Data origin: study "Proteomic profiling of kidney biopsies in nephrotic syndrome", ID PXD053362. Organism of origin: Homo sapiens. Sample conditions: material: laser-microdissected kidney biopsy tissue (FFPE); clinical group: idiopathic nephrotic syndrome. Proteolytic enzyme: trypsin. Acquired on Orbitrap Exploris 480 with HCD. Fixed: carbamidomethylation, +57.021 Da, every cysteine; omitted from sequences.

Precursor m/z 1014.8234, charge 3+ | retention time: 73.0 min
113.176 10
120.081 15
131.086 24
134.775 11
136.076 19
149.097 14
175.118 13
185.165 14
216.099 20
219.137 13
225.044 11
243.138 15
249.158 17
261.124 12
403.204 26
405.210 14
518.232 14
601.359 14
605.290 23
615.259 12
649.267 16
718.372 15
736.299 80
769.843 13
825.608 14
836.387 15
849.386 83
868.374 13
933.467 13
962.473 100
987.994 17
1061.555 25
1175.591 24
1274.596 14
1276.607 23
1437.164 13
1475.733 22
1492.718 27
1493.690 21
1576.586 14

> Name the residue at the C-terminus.
Arginine, written R.

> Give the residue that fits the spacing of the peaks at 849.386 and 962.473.
The gap equals 113.087 and corresponds to leucine or isoleucine (L/I), which has a residue mass of 113.084.

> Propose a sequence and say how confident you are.
LYQAELSQM[Oxidation]QTQISETNVILSMDNNR, near certain, 99%

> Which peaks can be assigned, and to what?
136.076: Y immonium | 175.118: y1 | 216.099: int SQ | 249.158: a2 | 403.204: y3 | 405.210: b3 | 518.232: y4 | 605.290: b5 | 649.267: y5 | 718.372: b6 | 736.299: y6 | 849.386: y7 | 933.467: b8 | 962.473: y8 | 1061.555: y9 | 1175.591: y10 | 1276.607: y11 | 1492.718: y13

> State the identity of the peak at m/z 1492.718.
Ion: y13. m/z: 1492.718. Corresponds to the last 13 residues (SETNVILSMDNNR), charge 1+.

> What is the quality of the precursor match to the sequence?
Computed m/z 1014.8217, giving +1.6 ppm error.

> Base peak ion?
m/z: 962.473 | Ion: y8 | Description: the last 8 residues (ILSMDNNR), charge 1+

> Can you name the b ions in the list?
b3, b5, b6 and b8.